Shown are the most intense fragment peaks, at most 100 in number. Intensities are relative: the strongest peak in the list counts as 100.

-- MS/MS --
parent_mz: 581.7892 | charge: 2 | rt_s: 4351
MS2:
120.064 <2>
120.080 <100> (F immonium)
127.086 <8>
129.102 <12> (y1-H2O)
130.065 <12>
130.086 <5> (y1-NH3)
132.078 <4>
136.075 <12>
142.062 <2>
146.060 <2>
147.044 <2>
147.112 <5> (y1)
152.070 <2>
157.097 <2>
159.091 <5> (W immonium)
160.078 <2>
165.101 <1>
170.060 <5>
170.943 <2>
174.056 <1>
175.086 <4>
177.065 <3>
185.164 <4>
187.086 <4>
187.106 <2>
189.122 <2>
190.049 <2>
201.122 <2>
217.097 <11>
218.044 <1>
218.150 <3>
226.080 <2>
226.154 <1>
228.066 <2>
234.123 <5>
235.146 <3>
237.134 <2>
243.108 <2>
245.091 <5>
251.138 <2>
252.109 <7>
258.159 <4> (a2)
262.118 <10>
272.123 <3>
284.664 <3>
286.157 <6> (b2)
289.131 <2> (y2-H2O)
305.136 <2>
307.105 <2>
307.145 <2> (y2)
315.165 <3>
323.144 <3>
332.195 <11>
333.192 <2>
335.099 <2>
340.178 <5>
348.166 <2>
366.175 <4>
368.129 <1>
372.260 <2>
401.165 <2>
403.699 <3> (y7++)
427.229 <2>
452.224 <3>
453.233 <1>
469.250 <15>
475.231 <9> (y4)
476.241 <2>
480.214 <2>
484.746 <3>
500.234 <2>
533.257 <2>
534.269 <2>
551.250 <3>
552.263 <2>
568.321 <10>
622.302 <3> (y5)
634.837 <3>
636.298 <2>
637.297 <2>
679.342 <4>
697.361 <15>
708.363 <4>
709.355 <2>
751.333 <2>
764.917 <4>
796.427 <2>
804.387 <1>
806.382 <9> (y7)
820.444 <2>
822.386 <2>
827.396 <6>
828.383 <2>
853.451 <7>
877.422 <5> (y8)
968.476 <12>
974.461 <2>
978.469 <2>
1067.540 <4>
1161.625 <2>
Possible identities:
  VWAPSFPAC[+57.0215]K (confidence 75%)
  something else (confidence 25%)
Measured neutral mass: 1161.564 Da

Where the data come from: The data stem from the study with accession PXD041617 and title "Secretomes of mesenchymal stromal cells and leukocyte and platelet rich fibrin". Species sampled: Homo sapiens. The sample: material: L-PRF conditioned medium; extract: conditioned medium, 3 kDa ultrafiltration. Protease used: trypsin. Peptides were fragmented with HCD and the spectra were recorded on LTQ Orbitrap Elite.